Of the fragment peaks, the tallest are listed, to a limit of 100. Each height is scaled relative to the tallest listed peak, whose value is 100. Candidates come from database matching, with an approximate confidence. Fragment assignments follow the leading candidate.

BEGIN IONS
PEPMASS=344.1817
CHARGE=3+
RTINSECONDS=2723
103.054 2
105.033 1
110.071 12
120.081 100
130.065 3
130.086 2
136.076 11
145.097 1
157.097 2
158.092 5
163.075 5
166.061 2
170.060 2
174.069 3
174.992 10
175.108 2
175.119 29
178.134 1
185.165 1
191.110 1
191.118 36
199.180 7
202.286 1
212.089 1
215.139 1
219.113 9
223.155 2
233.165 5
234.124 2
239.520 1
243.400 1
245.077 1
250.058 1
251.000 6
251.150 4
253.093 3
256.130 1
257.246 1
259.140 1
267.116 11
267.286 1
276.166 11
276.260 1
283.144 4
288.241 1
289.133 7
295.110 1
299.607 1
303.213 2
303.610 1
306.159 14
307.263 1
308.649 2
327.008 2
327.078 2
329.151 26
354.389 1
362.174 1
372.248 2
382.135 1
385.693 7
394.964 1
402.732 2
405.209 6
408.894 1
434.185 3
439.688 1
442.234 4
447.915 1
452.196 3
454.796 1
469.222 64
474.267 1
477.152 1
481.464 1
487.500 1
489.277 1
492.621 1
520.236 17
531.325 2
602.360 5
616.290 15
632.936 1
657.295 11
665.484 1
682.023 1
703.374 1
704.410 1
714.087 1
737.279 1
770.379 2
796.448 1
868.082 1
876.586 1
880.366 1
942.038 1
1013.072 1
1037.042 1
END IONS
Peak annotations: 110.071 is Imm-H; 120.081 is Imm-F; 158.092 is y(1)-NH3; 175.119 is y(1); 223.155 is LH-CO internal; 233.165 is a(2); 245.077 is DE internal; 251.150 is LH internal; 253.093 is HD internal; 259.140 is y(2)-NH3; 276.166 is y(2); 329.151 is y(5)^2; 382.135 is HDE internal; 385.693 is y(6)^2; 405.209 is y(3); 442.234 is y(7)^2; 520.236 is y(4); 657.295 is y(5); 770.379 is y(6)
Call: FLLHDETR, 99%
PTMs: none
Chemical formula: C46H71N13O14
Theoretical neutral mass: 1029.5243 Da
Share of listed intensity explained: 46%
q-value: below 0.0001
Protein match: Kinesin associated protein (KAP, Q5G8B9)
Neutral mass: 1029.523 Da

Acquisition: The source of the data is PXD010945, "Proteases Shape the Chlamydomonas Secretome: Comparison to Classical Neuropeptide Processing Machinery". Source organism: Chlamydomonas reinhardtii. Enzyme: trypsin. Note that the instrument was Orbitrap Fusion.